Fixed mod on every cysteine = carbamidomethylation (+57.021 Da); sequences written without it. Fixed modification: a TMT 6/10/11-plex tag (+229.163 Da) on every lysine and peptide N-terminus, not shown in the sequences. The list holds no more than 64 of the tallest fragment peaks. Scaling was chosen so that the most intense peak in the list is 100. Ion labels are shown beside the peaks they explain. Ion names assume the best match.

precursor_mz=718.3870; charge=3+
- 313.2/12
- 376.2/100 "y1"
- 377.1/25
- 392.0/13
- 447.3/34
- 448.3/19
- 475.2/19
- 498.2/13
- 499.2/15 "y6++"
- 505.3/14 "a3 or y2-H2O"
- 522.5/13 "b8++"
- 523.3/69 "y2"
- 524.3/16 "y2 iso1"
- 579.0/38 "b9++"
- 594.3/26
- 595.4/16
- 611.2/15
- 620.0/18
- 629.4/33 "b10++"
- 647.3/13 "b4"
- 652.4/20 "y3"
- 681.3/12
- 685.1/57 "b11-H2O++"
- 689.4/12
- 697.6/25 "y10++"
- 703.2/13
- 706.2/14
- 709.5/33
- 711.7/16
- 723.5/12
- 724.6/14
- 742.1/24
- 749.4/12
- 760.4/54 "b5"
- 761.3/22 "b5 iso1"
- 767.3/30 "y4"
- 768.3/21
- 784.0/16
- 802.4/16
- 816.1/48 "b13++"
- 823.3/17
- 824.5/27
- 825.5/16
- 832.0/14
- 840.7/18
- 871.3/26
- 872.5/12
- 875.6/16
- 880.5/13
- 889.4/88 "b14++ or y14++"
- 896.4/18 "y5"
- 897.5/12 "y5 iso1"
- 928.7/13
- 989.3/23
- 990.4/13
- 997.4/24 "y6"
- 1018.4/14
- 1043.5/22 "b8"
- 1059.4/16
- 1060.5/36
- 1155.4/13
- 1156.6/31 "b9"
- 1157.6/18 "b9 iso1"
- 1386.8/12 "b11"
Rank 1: FVGNLPADITEDEFK [99%]
Mods: only the fixed ones
Molecular formula: C93[13C]8H155N19[15N]2O30
Monoisotopic mass: 2152.1458 Da
Error: -3.1 ppm
Intensity explained: 53%
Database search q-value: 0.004
Protein's organism: Homo sapiens
Specificity: one end was not made by the enzyme

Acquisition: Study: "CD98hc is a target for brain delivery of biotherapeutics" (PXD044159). The sample under study is from Homo sapiens. The protease used was trypsin. Instrument and fragmentation method: Orbitrap Fusion, CID. Fragment m/z values are accurate only to about 0.5.